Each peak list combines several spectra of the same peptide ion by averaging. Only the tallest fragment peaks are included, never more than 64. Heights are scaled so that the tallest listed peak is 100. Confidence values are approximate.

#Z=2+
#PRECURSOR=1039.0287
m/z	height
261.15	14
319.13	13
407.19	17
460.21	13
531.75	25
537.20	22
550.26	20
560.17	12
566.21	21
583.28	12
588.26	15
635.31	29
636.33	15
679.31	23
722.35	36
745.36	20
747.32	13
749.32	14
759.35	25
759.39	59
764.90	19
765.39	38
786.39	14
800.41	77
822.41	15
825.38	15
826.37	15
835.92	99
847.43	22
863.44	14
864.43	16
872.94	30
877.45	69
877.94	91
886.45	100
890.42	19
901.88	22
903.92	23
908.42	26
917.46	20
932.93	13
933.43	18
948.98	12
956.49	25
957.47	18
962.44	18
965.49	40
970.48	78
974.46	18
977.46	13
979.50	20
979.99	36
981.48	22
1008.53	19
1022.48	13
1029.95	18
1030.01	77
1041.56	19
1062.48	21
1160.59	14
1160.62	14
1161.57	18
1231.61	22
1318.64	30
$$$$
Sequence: LVWSSDHHVVASPIAATWT (0.99)
Molecular formula: C96H141N25O27
Theoretical neutral mass: 2076.0429 Da
Intensity explained: 53%
Backbone bonds with an ion: 11 of 18
Order not shown by the fragments: L1-V2, W3-H7, P13-I14
Peak identities:
407.19 → y3
759.39 → y7
917.46 → y9
932.93 → y17++
825.38 → b7
962.44 → b8
1160.59 → b10
1231.61 → b11
1318.64 → b12
764.90 → b14++
800.41 → b15++
835.92 → b16++
886.45 → b17++
979.50 → b18++
460.21 → y4-H2O
877.45 → b17-H2O++
970.48 → b18-H2O++
1030.01 → precursor-H2O++
826.37 → b7 M+1
877.94 → b17-H2O++ M+1
933.43 → y17++ M+1
979.99 → b18++ M+1
1161.57 → b10 M+1

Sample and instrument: Sample species: Zea mays. Fragmented using CID.